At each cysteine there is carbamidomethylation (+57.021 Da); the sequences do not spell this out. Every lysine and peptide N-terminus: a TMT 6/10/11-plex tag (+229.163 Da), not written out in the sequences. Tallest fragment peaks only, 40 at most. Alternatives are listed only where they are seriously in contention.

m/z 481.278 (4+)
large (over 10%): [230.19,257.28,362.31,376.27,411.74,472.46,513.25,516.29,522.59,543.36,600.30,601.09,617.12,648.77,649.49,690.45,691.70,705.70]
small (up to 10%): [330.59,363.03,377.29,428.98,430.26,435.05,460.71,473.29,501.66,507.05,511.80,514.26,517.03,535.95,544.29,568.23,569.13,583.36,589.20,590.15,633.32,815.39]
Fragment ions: y_1 +K (376.27); y_2 +H (513.25); y_2^2 (257.28); y_4^2 +PL (362.31); y_7^2 +NFE[Cation:Na] (568.23); y_8^2 +P (617.12); y_8^3 (411.74); y_9^3 +F (460.71); b_2 +SL (430.26); b_3 +I (543.36); b_4 +F (690.45); b_8^2 (600.30); b_9^2 +P (648.77); b_10^2 +L (705.70); y_1 isotope (377.29); y_2 isotope (514.26); b_3 isotope (544.29)
ID: SLIFPNFEPLHK with a sodium ion in place of a proton (+21.982 Da); the site is not settled (very likely, 90%)
Protein's organism: Homo sapiens
Neutral mass: 1921.083 Da

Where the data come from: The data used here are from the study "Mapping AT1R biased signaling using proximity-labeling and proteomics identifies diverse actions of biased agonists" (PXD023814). This sample is of Homo sapiens origin. Sample details: material: cells (streptavidin-enriched proximity-labeled proteins); genotype: doxycycline-inducible AT1R-APEX overexpression; extract: biotin-streptavidin enrichment; method: TMT multiplexed labeling, Orbitrap. enzyme=trypsin. Spectra were acquired by CID fragmentation. Low-resolution MS/MS; allow 0.5 m/z on fragment masses.